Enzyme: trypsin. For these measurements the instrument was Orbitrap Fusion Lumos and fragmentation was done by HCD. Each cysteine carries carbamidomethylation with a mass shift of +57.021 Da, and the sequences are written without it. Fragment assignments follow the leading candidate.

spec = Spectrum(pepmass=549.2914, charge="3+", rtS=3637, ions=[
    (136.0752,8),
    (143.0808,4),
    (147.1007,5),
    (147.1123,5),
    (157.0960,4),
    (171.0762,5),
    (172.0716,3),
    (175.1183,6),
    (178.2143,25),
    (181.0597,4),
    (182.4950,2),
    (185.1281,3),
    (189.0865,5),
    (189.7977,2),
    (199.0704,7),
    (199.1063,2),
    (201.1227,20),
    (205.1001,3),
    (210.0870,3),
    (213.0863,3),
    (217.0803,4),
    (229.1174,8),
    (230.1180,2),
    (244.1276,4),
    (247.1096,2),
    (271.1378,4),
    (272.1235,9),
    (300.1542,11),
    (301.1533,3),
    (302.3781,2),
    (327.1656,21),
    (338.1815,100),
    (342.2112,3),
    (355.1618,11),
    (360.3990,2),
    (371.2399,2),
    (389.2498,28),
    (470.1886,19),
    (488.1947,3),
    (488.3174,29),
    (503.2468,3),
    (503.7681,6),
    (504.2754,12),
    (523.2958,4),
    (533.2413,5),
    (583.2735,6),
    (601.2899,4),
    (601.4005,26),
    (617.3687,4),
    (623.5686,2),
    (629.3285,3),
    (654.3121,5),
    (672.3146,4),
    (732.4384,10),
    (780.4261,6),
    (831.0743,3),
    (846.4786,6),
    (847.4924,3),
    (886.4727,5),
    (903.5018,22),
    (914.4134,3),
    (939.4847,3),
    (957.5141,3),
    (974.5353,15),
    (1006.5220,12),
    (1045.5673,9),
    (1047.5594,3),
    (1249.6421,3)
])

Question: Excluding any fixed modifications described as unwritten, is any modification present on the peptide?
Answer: The answer is yes: a diglycine remnant of ubiquitin on K14.

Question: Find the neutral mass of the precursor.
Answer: (m/z − 1.00728) × 3 = 1644.852 Da.

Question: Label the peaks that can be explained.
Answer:
m/z 147.1123: y1
m/z 389.2498: y2
m/z 488.3174: y3
m/z 601.4005: y4
m/z 732.4384: y5
m/z 846.4786: y6
m/z 903.5018: y7
m/z 974.5353: y8
m/z 1045.5673: y9
m/z 523.2958: y9^2
m/z 217.0803: b2
m/z 488.1947: b5
m/z 601.2899: b6
m/z 672.3146: b7
m/z 914.4134: b10
m/z 371.2399: y2-H2O
m/z 886.4727: y7-NH3
m/z 957.5141: y8-NH3
m/z 199.0704: b2-H2O
m/z 355.1618: b4-H2O
m/z 470.1886: b5-H2O
m/z 583.2735: b6-H2O
m/z 654.3121: b7-H2O
m/z 189.0865: a2
m/z 143.0808: internal AA
m/z 157.0960: internal GV
m/z 172.0716: internal GN
m/z 185.1281: internal IA
m/z 201.1227: internal DI-CO
m/z 229.1174: internal DI
m/z 244.1276: internal SGV
m/z 272.1235: internal GVD
m/z 300.1542: internal DIA
m/z 342.2112: internal VK(+114.04)
m/z 230.1180: internal DI iso1

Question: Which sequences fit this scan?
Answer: ESGVDIAAGNMLVK(+114.04)K
Confidence: confident, 99%
Runners-up: none found

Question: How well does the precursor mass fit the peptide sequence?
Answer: Taking 549.2908 as the calculated m/z, the error equals +1.1 ppm.

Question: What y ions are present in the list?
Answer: y1, y2, y3, y4, y5, y6, y7, y8 and y9.